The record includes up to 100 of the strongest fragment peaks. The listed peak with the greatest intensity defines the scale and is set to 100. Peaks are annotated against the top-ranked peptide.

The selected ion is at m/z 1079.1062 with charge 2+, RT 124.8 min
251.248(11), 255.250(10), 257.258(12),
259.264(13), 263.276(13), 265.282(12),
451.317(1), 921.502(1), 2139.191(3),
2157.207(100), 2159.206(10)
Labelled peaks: y1+ 451.317, b6+ 921.502, precursor+ 2157.207
Hits:
1. [+304.2071]-DASLMVTNDGATILK[+304.2071] - possible, 60%

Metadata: Sample origin: Cricetulus griseus. The sample: run type: fraction series; strain: CHO-K1 GS; material: cells; extract: tryptic peptides, high pH reversed-phase fraction; fraction: fraction 3. Proteolysis: trypsin. The measurements were made on timsTOF Pro.